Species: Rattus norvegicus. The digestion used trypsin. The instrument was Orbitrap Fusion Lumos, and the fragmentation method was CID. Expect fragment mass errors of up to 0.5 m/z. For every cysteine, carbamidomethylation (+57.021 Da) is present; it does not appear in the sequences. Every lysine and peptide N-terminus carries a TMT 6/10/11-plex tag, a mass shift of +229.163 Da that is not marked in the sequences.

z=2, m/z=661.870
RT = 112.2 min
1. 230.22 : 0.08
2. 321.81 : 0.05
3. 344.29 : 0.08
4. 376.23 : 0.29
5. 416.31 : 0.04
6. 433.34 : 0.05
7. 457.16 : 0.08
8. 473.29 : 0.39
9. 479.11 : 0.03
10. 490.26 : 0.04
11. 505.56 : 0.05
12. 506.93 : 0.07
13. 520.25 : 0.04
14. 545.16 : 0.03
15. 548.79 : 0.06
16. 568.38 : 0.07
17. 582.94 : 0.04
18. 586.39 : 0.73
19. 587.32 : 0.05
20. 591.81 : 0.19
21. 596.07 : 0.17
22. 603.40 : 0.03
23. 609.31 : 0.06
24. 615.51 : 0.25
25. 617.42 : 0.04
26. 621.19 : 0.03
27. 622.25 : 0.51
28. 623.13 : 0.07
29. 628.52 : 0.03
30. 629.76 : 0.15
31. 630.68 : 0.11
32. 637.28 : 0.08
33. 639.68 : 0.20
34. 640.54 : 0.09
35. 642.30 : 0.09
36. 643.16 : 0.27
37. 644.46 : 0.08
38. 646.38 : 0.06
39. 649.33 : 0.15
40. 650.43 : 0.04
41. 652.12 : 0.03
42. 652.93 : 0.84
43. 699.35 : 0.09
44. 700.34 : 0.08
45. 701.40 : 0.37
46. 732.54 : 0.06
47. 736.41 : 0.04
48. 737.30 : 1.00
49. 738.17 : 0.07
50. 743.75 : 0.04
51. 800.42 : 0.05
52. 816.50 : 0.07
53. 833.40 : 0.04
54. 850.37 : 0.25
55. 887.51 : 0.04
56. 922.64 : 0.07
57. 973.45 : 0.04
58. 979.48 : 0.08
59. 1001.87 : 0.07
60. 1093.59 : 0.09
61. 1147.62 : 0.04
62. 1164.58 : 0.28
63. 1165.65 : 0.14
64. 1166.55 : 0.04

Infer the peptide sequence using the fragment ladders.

Precursor m/z 661.870 at 2+ works out to 1321.725 Da neutral mass.

From the C-terminus, the y series, with water plus one proton (19.018) as its origin:
y1 376.23: +357.21 = K(+229.16)
y2 473.29: +97.06 = P
y3 586.39: +113.10 = L/I
y4 701.40: +115.01 = D
y5 816.50: +115.10 = D
y6 979.48: +162.98 = Y
Delta (MH+ - last y): 343.25 = N with the terminal +229.16

Start at 1.007 (a proton) and follow the b series from the N-terminus:
b1 344.29: +343.28 = N with the terminal +229.16
b3 622.25: +277.96 = a gap, perhaps D + Y, or F + M, or M + M(+15.99)
b4 737.30: +115.05 = D
b5 850.37: +113.07 = L/I
Mass difference, last b ion to MH+ minus H2O: 454.35 = a gap, perhaps K(+229.16) + P

Sequence matched: NYDDLPK (theoretical mass 1321.728 Da). The masses do not tell L from I, so that choice is not read from the ladders.

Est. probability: 99%
Peaks accounted for:
344.29  b1+
376.23  y1+
473.29  y2+
568.38  y3-H2O+
586.39  y3+
587.32  y3+ 13C
622.25  b3+
623.13  b3+ 13C
652.93  prec-H2O++
701.40  y4+
737.30  b4+
738.17  b4+ 13C
816.50  y5+
833.40  b5-NH3+
850.37  b5+
979.48  y6+